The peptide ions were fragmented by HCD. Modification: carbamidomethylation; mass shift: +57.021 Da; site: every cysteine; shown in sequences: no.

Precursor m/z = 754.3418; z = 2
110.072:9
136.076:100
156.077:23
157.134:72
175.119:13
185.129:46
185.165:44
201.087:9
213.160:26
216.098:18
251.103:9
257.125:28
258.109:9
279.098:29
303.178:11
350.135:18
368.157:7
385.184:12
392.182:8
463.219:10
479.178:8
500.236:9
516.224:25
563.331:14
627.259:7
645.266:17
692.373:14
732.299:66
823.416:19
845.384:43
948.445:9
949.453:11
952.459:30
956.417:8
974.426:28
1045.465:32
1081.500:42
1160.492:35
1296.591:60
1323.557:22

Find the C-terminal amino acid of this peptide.
Histidine, H.

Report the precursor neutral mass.
1506.669 Da, i.e. (m/z − 1.00728) × 2.

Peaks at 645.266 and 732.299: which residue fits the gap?
The residue matching the gap of 87.033 is serine (S), residue mass 87.032.

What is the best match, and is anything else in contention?
ALYDAELSQ[+0.9840]MQTH
Estimated confidence: 99%

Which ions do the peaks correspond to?
| m/z | ion |
|---|---|
| 156.077 | y1 |
| 257.125 | y2 |
| 385.184 | y3 |
| 516.224 | y4 |
| 645.266 | y5 |
| 732.299 | y6 |
| 845.384 | y7 |
| 974.426 | y8 |
| 1045.465 | y9 |
| 1160.492 | y10 |
| 1323.557 | y11 |
| 185.129 | b2 |
| 463.219 | b4 |
| 368.157 | y3-17 |
| 627.259 | y5-18 |
| 956.417 | y8-18 |
| 157.134 | a2 |
| 201.087 | internal-AE |
| 251.103 | internal-YD-28 |
| 279.098 | internal-YD |
| 350.135 | internal-YDA |
| 392.182 | internal-LYD |
| 479.178 | internal-YDAE |
| 110.072 | imm. H |
| 136.076 | imm. Y |
Probable co-eluting peptide: LVSQEEMEFIQR [z=2] - y1 175.119, b2 213.160, y2 303.178, y4 563.331, y5 692.373, y6 823.416, y7 952.459, y8 1081.500, y10 1296.591